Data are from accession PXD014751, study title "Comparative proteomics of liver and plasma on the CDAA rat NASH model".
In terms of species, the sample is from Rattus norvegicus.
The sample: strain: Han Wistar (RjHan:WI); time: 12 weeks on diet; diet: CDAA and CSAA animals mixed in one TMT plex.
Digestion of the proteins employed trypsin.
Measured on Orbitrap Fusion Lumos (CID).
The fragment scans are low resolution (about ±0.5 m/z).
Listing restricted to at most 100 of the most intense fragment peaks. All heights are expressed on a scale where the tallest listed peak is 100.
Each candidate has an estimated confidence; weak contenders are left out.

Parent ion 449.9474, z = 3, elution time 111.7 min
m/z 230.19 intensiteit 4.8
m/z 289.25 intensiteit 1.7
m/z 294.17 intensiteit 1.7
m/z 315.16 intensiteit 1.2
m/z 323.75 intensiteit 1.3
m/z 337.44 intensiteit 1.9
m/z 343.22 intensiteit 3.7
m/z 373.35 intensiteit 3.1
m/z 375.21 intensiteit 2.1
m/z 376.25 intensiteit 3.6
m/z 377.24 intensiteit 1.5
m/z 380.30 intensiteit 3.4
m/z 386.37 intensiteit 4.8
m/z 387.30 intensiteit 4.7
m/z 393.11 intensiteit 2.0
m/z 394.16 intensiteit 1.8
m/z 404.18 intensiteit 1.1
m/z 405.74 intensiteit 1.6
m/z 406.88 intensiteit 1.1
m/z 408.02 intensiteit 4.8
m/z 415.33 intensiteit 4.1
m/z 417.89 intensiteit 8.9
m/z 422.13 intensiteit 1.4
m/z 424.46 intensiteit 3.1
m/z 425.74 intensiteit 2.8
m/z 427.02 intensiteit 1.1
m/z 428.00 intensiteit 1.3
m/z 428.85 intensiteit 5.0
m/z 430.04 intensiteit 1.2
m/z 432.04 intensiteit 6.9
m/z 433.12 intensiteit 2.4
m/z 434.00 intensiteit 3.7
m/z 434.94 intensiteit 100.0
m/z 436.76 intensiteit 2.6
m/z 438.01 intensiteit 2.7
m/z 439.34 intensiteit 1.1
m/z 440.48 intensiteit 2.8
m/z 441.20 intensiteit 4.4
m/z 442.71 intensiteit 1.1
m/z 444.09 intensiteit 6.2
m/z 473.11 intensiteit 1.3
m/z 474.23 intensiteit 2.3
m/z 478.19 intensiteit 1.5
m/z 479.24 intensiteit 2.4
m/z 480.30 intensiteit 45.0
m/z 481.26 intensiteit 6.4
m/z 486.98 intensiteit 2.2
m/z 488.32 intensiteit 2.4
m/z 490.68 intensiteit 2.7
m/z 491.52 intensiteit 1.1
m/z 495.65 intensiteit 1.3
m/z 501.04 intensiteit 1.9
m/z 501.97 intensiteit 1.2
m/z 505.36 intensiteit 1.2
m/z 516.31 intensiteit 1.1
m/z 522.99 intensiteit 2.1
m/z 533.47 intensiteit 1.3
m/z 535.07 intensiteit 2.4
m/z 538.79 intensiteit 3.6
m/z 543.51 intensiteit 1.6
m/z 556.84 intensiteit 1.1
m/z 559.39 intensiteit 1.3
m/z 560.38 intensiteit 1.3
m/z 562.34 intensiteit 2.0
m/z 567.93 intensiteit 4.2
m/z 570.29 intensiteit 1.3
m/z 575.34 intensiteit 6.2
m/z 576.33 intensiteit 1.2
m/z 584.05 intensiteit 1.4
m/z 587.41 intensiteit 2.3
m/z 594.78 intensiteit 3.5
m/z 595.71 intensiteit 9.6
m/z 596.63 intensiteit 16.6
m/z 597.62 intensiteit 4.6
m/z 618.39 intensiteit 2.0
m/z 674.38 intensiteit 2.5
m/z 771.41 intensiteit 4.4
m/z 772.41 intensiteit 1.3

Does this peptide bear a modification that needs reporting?
Yes. Present: a TMT 6/10/11-plex tag on the N-terminus.

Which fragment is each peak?
434.94: y8^2+
480.30: b2
481.26: b2 M+1
575.34: y5
771.41: y7
343.22: b1
474.23: y4
375.21: y3
772.41: y7 M+1
576.33: y5 M+1

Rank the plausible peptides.
* (tmt)-LHPPVTVISR	0.99

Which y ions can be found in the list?
y3, y4, y5, y7 and y8.

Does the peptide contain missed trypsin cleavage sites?
There are none.